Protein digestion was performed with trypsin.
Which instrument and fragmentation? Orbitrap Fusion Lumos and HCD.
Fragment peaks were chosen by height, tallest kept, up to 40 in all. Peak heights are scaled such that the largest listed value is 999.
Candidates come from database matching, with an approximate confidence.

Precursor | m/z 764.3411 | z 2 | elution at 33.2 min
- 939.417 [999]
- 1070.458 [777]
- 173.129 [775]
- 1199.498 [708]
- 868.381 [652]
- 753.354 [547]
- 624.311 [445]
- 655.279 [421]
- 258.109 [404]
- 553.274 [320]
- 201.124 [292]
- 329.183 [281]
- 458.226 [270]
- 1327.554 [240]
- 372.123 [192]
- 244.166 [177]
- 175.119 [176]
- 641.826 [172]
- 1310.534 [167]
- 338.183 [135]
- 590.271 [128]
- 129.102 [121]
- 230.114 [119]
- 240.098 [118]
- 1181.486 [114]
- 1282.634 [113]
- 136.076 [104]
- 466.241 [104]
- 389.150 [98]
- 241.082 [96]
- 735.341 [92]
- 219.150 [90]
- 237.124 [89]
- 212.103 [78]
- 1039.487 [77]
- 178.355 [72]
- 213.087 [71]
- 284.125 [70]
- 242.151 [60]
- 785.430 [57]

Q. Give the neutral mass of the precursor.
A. Mass (neutral) 1526.668 Da, computed as (m/z − 1.00728) × 2.

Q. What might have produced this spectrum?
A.
* SIQEMADEASQYR 99%

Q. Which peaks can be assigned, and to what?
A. 939.417 is y8+, 1070.458 is y9+, 173.129 is a2+, 1199.498 is y10+, 868.381 is y7+, 753.354 is y6+, 624.311 is y5+, 655.279 is y11-H2O++, 258.109 is internal QE, 553.274 is y4+, 201.124 is b2+, 329.183 is b3+, 458.226 is b4+, 1327.554 is y11+, 175.119 is y1+, 1310.534 is y11-NH3+, 338.183 is y2+, 230.114 is internal QE-CO, 240.098 is internal QE-H2O, 1181.486 is y10-H2O+, 136.076 is immonium Y, 466.241 is y3+, 389.150 is internal QEM, 735.341 is y6-H2O+, 242.151 is internal IQ

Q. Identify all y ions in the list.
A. y1, y2, y3, y4, y5, y6, y7, y8, y9, y10 and y11.

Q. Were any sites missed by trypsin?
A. There are none.

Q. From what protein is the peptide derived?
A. Bifunctional bis(5'-adenosyl)-triphosphatase/adenylylsulfatase FHIT (FHIT, F4KEV7), residues 163 to 175.

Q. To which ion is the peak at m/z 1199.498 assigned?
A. That peak, m/z 1199.498, is y10+: the last 10 residues (EMADEASQYR), charge 1+.